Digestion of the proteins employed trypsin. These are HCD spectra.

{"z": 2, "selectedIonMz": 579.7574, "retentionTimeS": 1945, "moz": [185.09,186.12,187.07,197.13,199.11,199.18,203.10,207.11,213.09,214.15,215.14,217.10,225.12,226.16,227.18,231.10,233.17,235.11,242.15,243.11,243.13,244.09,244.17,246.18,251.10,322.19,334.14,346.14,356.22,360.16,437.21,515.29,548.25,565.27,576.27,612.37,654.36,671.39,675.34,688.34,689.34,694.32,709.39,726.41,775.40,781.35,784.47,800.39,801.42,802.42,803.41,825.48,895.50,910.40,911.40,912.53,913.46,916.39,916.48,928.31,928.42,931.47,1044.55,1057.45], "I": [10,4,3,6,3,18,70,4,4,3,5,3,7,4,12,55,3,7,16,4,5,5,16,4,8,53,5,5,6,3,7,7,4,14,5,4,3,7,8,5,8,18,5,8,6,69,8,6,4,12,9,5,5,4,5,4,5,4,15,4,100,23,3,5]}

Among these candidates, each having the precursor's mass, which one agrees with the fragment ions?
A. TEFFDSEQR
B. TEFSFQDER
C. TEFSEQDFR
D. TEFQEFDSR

C, namely TEFSEQDFR.

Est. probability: 99%
Fragment annotation: y7 = 928.42, a2 = 203.10, y6 = 781.35, b2 = 231.10, y2 = 322.19, y5 = 694.32, y4 = 565.27, int(FS) = 235.11, y3 = 437.21, y8 = 1057.45, y7-NH3 = 911.40, int(QD) = 244.09, int(FS-CO) = 207.11, b2-H2O = 213.09, y7-H2O = 910.40, y4-NH3 = 548.25, int(FS-H2O) = 217.10, b3-H2O = 360.16
Probably mixed in: LQLQVGSEQR, 2+, precursor 579.32. Ions: b2 = 242.15, y5 = 576.27, y6 = 675.34, b7 = 726.41, y8 = 916.48